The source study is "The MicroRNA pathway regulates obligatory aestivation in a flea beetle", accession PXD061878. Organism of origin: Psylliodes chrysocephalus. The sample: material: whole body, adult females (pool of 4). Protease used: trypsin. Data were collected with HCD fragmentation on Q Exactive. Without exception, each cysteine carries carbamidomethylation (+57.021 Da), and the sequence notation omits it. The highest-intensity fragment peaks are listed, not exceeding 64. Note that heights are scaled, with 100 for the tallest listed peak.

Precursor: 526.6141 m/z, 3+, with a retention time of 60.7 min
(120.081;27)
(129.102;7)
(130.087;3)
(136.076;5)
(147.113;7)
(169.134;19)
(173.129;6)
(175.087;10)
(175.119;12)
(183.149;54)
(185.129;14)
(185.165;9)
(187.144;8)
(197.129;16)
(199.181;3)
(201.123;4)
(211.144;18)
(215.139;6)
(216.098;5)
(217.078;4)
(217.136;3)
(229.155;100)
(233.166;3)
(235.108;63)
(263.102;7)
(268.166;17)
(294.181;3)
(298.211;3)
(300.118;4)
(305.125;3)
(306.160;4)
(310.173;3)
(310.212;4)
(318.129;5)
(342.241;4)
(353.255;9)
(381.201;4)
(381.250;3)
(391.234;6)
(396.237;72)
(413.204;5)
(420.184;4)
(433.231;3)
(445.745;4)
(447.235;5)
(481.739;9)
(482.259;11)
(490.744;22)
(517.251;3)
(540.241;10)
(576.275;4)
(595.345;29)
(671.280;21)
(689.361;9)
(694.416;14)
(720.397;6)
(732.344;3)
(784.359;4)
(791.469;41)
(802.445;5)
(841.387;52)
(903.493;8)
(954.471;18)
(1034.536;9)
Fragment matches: {"y1-H2O": 129.102, "y1-NH3": 130.087, "immonium Y": 136.076, "y1": 147.113, "a2": 173.129, "b2": 201.123, "y2": 310.173, "b4-H2O": 413.204, "y3": 447.235, "y4": 576.275, "y5": 689.361, "y6": 802.445, "y7": 903.493, "y8": 1034.536}
Proposed peptide: LSETIMTILEHYK - high
Modified residues: none
Elemental formula: C71H116N16O22S
Mass error: +2.1 ppm
Backbone bonds with an ion: 9 of 12
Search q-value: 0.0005
Protein: Uncharacterized protein (PSYICH_LOCUS2697, A0A9P0CNP4)
Neutral mass: 1576.820 Da
Stretches of unproven order: L1-S2, E3-I5
Likely co-fragmented peptide: DFPVITSFK (2+, m/z 527.28): b2 263.102, y2 294.181, y4 482.259, y5 595.345, y6 694.416, y7 791.469